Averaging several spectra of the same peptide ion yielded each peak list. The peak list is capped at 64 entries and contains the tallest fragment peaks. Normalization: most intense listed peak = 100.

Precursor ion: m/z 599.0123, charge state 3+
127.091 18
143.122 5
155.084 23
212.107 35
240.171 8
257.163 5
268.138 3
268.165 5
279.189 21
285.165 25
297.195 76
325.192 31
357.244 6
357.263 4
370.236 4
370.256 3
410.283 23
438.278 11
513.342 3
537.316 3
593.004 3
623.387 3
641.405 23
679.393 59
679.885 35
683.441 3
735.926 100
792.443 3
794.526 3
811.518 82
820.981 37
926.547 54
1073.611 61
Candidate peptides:
  GPGILGNIFDGIQRPLK (0.99)
Chemical formula: C82H135N23O22
Calculated monoisotopic mass: 1794.0152 Da
Share of listed intensity explained: 92%
Backbone bonds with an ion: 10 of 16
From protein: V-type proton ATPase catalytic subunit A (P49087)
Protein positions: 32-48
Organism: Zea mays
Residues the ladder does not order: G1-P2, G6-I8, G11-I12, P15-K17
Peak assignments:
y3 +PLK 357.244
y4 +R 513.342
y5 +Q 641.405
y7 +GI 811.518
y8 +D 926.547
y9 +F 1073.611
y9++ 537.316
y12++ +GNI 679.393
y13++ +L 735.926
y14++ +I 792.443
y15++ +G 820.981
b2 +GP 155.084
b3 +G 212.107
b4 +I 325.192
b5 +L 438.278
a2 127.091
a4 297.195
a5 410.283
precursor-H2O+++ 593.004
internal-PGI 268.165
internal-QR 285.165
y12++ 13C 679.885

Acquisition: The sample material stems from Zea mays. Peptides were fragmented with CID.